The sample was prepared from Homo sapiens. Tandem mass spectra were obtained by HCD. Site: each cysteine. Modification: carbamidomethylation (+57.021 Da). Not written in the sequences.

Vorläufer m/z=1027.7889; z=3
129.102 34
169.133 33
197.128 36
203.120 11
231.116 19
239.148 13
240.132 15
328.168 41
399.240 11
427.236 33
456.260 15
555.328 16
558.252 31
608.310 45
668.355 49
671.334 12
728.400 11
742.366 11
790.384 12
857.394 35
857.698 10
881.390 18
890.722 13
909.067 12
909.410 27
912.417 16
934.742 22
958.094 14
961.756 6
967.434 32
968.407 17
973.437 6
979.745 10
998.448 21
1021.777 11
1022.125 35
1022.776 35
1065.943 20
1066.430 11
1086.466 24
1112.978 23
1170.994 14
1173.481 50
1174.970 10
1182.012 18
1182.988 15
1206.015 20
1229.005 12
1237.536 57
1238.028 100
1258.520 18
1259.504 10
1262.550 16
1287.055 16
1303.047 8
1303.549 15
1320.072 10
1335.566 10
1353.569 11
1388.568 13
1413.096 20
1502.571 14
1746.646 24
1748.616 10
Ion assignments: 608.310 [y5], 668.355 [y12++], 790.384 [y14++], 912.417 [y16++], 998.448 [y18++], 1112.978 [y20++], 1206.015 [y22++], 1262.550 [y23++], 1320.072 [y24++], 1413.096 [y26++], 558.252 [b5], 671.334 [b6], 742.366 [b7], 857.394 [b8], 1086.466 [b10], 1258.520 [b12], 1502.571 [b14], 1746.646 [b16], 1065.943 [b19++], 1173.481 [b22++], 1237.536 [b23++], 1335.566 [b25++], 239.148 [b2-H2O], 240.132 [b2-NH3], 1229.005 [b23-NH3++], 1021.777 [precursor-H2O+++], 1022.125 [precursor-NH3+++], 169.133 [internal PV-CO], 197.128 [internal PV], 203.120 [internal VM-CO], 231.116 [internal VM], 328.168 [internal PVM], 427.236 [internal PVMV], 456.260 [internal KPVM], 1238.028 [b23++ 13C]
Assignment: KQGEDLADNDGDEDEDIRDSGAKPVMVY (0.99)
Theoretical neutral mass: 3080.3517 Da | Precursor mass error: -2.2 ppm | Intensity explained: 67% | Bond coverage: 14 of 27 | Source protein: Neuroligin-3 (NLGN3, Q9NZ94) | Taxon: Homo sapiens | Measured neutral mass: 3080.345 Da | Residues the ladder does not order: K1-Q2, G3-E4, N9-D10, G11-D12, E13-D14, E15-D16, I17-D19, S20-A22, P24-V25, M26-Y28